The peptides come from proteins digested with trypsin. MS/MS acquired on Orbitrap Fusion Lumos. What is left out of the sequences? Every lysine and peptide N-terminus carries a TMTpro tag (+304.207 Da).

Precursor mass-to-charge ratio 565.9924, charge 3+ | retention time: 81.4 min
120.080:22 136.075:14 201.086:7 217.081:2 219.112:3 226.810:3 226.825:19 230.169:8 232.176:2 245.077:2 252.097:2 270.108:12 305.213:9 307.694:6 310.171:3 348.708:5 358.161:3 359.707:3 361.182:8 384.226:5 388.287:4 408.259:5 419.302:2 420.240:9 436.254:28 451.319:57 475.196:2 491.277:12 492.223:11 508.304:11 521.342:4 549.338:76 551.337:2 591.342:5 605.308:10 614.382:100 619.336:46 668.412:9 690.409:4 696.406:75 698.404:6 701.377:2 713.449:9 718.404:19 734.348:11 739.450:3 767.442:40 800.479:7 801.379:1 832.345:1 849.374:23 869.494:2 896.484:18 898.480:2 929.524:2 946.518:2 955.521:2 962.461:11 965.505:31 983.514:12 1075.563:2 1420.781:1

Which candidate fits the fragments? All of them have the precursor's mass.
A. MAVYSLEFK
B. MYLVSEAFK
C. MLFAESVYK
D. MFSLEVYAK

C, i.e. MLFAESVYK. Matched b and y ions per candidate: 2 for A, 3 for B, 12 for C and 2 for D.

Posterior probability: 0.99
Ions assigned: 120.080 = F immonium, 136.075 = Y immonium, 201.086 = int. AE, 217.081 = int. ES, 219.112 = int. FA, 305.213 = whole tag, 307.694 = y2^2+, 408.259 = a1, 436.254 = b1, 451.319 = y1, 521.342 = a2, 549.338 = b2, 614.382 = y2, 668.412 = a3, 696.406 = b3, 713.449 = y3, 739.450 = a4, 767.442 = b4, 800.479 = y4, 896.484 = b5, 929.524 = y5, 955.521 = a6, 965.505 = b6-18, 983.514 = b6